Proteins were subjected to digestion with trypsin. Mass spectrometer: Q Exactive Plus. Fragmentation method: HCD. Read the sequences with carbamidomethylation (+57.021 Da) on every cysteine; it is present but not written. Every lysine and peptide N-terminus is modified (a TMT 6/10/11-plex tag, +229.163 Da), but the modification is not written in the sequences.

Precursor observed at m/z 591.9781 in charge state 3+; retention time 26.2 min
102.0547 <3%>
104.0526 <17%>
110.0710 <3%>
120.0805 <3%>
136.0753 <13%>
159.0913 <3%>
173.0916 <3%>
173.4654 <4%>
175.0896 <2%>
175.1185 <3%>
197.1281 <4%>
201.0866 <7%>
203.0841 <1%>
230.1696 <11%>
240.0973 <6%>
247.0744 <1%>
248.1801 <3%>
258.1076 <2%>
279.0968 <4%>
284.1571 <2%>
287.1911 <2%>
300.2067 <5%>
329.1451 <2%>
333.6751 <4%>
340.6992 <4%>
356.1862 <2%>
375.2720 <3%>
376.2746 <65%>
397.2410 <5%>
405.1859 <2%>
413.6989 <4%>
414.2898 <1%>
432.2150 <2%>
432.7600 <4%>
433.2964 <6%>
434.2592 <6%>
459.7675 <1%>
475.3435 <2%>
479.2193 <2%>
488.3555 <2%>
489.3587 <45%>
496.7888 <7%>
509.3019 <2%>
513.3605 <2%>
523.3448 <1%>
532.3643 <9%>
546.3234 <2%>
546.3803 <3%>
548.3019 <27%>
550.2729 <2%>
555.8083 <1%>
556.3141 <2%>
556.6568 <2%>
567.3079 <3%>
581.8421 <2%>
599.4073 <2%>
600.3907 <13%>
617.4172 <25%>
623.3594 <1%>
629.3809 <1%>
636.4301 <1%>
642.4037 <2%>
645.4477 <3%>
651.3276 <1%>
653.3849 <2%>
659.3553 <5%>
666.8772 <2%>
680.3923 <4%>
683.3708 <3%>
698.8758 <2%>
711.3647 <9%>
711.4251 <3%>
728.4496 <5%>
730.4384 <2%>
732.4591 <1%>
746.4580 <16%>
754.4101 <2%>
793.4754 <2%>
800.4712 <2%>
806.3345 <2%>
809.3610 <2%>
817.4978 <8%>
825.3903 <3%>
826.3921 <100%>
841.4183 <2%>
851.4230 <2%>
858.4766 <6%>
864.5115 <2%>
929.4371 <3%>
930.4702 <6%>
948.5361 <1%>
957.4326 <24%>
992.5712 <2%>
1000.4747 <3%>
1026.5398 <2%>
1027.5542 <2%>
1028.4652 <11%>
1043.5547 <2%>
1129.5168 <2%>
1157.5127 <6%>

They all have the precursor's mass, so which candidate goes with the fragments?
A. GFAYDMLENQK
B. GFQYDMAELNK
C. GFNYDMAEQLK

Result: C, GFNYDMAEQLK. A count of matched b and y ions gives 3 for A, 4 for B and 14 for C.

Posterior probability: 0.99
Fragment ions: immonium E = 102.05; immonium M = 104.05; immonium F = 120.08; immonium Y = 136.08; int(AE-CO) = 173.09; int(MA-CO) = 175.09; int(AE) = 201.09; int(MA) = 203.08; intact tag = 230.17; int(EQ-H2O) = 240.10; int(DM) = 247.07; int(EQ) = 258.11; int(YD) = 279.10; b1 = 287.19; int(AEQ) = 329.15; y1 = 376.27; b2 = 434.26; y2 = 489.36; b3 = 548.30; y3-H2O = 599.41; y3-NH3 = 600.39; y3 = 617.42; a4 = 683.37; b4 = 711.36; y4-H2O = 728.45; y4 = 746.46; y5-NH3 = 800.47; b5-NH3 = 809.36; y5 = 817.50; b5 = 826.39; a6 = 929.44; y6 = 948.54; b6 = 957.43; a7 = 1000.47; b7 = 1028.47; a8 = 1129.52; b8 = 1157.51